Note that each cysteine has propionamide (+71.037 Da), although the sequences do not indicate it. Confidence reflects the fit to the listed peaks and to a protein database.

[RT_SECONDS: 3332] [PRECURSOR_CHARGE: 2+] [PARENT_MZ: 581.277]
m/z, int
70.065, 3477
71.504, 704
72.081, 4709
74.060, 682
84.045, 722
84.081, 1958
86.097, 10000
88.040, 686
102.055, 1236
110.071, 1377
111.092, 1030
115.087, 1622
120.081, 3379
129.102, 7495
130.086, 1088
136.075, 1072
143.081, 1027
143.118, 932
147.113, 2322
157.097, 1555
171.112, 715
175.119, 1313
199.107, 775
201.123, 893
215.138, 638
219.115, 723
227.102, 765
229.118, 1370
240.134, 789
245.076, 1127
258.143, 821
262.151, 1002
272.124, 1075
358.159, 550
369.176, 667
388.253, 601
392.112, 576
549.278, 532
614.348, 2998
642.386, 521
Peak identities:
ion	m/z
Imm-P	70.065
Imm-V	72.081
Imm-E-18	84.045
Imm-K-17	84.081
Imm-L/I	86.097
Imm-D	88.040
Imm-E	102.055
internal AA-28	115.087
a1	129.102
y1-17	130.086
internal AA	143.081
internal AV-28	143.118
y1	147.113
b1	157.097
internal AV	171.112
internal PE-28	199.107
internal PE	227.102
internal DE	245.076
b2	272.124
internal PEAA	369.176
y4	388.253
internal DEM[Oxidation]	392.112
precursor-64^2	549.278
y6	614.348
Shortlist: {"[Carbamyl]-IDEM[Oxidation]PEAAVK": 0.85}
Modifications: carbamylation on the N-terminus and oxidation on M4; Cleavages seen: 5 of 9; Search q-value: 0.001; Protein's organism: Homo sapiens

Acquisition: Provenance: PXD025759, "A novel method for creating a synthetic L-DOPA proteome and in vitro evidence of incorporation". The sample analysed here came from Homo sapiens. Conditions of this sample: strain: SH-SY5Y; material: cell lysate tryptic digest (pooled, untreated cells); treatment: tyrosinase conversion; dose: tyrosinase:peptide 1:1. Proteins were cut into peptides with trypsin. The peptides were measured on Q Exactive.